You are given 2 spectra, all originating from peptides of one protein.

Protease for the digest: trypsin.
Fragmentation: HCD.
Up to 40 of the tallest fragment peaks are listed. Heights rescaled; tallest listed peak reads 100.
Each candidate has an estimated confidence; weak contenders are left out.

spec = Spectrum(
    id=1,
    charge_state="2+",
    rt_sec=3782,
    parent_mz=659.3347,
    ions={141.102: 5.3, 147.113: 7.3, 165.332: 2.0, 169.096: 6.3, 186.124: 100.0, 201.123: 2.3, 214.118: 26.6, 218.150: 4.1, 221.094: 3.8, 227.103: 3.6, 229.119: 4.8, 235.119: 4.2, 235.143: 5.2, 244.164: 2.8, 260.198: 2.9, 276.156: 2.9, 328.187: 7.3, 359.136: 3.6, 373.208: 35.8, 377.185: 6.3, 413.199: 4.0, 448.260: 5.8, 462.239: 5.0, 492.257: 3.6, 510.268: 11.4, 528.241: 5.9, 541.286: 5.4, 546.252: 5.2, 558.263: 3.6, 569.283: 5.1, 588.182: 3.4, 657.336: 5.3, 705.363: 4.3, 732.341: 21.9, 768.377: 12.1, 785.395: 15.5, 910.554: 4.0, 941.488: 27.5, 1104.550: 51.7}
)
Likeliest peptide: NVYGVQFHPEK
Confidence: high
Lower-ranked matches: none in contention
Annotation: 147.113 is y1, 186.124 is a2, 214.118 is b2, 221.094 is internal YG, 227.103 is internal PE, 235.119 is internal HP, 276.156 is y2, 373.208 is y3, 377.185 is b3, 462.239 is y8-H2O^2, 492.257 is y4-H2O, 510.268 is y4, 657.336 is y5, 785.395 is y6, 941.488 is y8, 1104.550 is y9

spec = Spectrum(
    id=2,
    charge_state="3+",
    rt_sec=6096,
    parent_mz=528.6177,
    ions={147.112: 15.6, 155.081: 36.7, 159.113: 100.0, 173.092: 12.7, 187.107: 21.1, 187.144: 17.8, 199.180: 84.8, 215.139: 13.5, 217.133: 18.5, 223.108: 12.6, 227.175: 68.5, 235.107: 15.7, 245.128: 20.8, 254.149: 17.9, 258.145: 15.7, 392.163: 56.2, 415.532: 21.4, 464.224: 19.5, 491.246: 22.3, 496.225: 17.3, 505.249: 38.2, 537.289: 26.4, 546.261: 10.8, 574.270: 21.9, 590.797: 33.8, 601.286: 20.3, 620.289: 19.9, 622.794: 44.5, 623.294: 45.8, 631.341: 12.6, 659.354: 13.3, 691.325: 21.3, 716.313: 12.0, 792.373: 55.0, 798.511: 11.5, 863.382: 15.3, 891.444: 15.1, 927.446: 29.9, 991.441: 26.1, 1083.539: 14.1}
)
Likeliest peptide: IILPGVGAFDHAM[Oxidation]AR
Confidence: high
Lower-ranked matches: none in contention
Annotation: 199.180 is a2, 227.175 is b2, 254.149 is internal PGV, 415.532 is y12^3, 464.224 is y4, 496.225 is y9^2, 537.289 is y5-CH4SO, 574.270 is y11^2, 590.797 is y12-CH4SO^2, 601.286 is y5, 622.794 is y12^2, 623.294 is y12^2+i, 716.313 is y6, 863.382 is y7, 927.446 is y9-CH4SO, 991.441 is y9, 1083.539 is y11-CH4SO
Probable second peptide in the scan: SVPFM[Oxidation]LVTAESEQK, 3+, precursor 527.93. Ions: 147.112 is y1, 187.107 is b2, 491.246 is y4, 620.289 is y5, 691.325 is y6, 792.373 is y7, 891.444 is y8

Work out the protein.
Imidazole glycerol phosphate synthase subunit HisH (hisH, P60597, Bdellovibrio bacteriovorus).

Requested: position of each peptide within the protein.
IILPGVGAFDHAMAR (41-55), NVYGVQFHPEK (179-189).

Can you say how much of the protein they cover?
Together they cover 26 out of 204 residues (13%).